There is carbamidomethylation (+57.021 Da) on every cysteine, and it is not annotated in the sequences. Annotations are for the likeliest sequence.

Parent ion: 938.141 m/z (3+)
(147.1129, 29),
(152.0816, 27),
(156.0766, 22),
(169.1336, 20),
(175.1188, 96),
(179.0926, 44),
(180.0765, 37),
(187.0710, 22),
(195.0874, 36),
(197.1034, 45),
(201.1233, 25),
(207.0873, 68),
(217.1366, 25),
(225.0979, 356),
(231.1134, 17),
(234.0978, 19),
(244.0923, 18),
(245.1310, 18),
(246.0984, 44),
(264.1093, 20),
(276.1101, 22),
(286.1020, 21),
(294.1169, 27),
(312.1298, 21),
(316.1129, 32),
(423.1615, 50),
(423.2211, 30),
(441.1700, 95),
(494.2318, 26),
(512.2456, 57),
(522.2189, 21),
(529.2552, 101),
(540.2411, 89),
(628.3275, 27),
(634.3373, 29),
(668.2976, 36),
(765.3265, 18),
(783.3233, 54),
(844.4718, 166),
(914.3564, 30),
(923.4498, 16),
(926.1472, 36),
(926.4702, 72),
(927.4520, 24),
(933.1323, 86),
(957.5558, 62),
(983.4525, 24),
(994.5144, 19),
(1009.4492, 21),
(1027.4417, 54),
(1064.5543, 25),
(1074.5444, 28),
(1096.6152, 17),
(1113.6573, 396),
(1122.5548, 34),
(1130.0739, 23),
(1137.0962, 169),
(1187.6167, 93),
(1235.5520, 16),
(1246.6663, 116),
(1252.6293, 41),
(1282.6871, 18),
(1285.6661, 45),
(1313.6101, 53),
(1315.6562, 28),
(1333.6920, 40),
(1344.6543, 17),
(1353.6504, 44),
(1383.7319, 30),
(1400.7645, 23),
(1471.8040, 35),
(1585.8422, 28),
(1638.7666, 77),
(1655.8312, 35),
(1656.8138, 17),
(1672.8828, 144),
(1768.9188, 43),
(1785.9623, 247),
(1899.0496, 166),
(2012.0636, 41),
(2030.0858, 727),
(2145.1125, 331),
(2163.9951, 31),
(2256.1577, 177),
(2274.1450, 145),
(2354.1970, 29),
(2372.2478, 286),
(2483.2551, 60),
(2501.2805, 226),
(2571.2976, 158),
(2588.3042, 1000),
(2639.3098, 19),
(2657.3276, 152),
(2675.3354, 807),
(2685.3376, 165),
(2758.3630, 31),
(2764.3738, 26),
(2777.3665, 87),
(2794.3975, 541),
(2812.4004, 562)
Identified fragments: 175.1188: y1+ | 634.3373: y6+ | 844.4718: y8+ | 957.5558: y9+ | 1113.6573: y10+ | 1400.7645: y13+ | 1471.8040: y14+ | 1585.8422: y15+ | 1672.8828: y16+ | 1785.9623: y17+ | 1899.0496: y18+ | 2030.0858: y19+ | 2145.1125: y20+ | 1137.0962: y21++ | 2372.2478: y22+ | 2501.2805: y23+ | 2588.3042: y24+ | 2675.3354: y25+ | 225.0979: b2+ | 312.1298: b3+ | 441.1700: b4+ | 540.2411: b5+ | 668.2976: b6+ | 783.3233: b7+ | 914.3564: b8+ | 1027.4417: b9+ | 1096.6152: y10-NH3+ | 1282.6871: y12-NH3+ | 1383.7319: y13-NH3+ | 1655.8312: y16-NH3+ | 1768.9188: y17-NH3+ | 2012.0636: y19-H2O+ | 1064.5543: y20-NH3++ | 2256.1577: y21-NH3+ | 2354.1970: y22-H2O+ | 2483.2551: y23-H2O+ | 2571.2976: y24-NH3+ | 1285.6661: y24-H2O++ | 2657.3276: y25-H2O+ | 207.0873: b2-H2O+ | 294.1169: b3-H2O+ | 423.1615: b4-H2O+ | 765.3265: b7-H2O+ | 1009.4492: b9-H2O+ | 197.1034: a2+ | 512.2456: a5+ | 2812.4004: p+ | 187.0710: internal AD | 201.1233: internal LS | 217.1366: internal MI-CO | 244.0923: internal QD | 245.1310: internal MI
Sequence: HSSEVQDMILSNATADRIPIAMSGIR
Conf.: very high, 99%
Mods: none; Formula: C117H198N36O40S2; Theoretical neutral mass: 2811.4007 Da; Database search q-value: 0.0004; Observed mass: 2811.401 Da

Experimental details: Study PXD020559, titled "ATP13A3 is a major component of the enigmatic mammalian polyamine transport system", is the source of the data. In terms of species, the sample is from Cricetulus griseus. Recorded for this sample: strain: CHO cells; material: cells; extract: membrane fraction. The digesting enzyme was trypsin. Recorded on Q Exactive HF. The software merged each recognised isotope cluster into one peak at charge 1.